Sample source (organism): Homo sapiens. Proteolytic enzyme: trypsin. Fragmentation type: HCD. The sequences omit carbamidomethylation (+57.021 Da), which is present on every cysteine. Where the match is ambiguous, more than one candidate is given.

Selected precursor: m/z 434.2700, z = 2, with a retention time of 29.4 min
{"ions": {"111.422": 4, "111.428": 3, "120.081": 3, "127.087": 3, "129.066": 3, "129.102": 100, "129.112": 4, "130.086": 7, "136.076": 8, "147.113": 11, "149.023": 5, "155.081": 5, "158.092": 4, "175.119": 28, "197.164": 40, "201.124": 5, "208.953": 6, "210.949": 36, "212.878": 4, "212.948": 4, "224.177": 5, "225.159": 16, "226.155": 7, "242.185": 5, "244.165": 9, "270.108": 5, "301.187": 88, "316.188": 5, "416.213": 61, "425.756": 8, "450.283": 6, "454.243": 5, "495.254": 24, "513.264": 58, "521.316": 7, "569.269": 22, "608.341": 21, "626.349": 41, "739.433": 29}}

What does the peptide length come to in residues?
8 residues long.

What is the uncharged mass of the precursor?
It comes to 866.525 Da, via (m/z − 1.00728) × 2.

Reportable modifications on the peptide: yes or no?
Yes, it carries deamidation on N5.

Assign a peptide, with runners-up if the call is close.
KILPN[Deamidated]GPK [highly likely]

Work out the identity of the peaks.
- y1, 147.11
- y2, 244.17
- y3, 301.19
- y4, 416.21
- y5, 513.26
- y6, 626.35
- y7, 739.43
- b2, 242.19
- y1-H2O, 129.10
- y1-NH3, 130.09
- y2-H2O, 226.16
- b2-H2O, 224.18
- b2-NH3, 225.16
- prec-NH3++, 425.76
- GP-CO internal, 127.09
- GP internal, 155.08
- PN[Deamidated]G internal, 270.11

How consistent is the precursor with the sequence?
The calculated m/z is 434.2686, so the error is +3.3 ppm.

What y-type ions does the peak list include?
y1, y2, y3, y4, y5, y6 and y7.

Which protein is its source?
SWI/SNF-related matrix-associated actin-dependent regulator of chromatin subfamily E member 1-related (HMG20B, Q9P0W2), residues 64 to 71.

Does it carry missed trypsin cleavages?
1 altogether: after K1.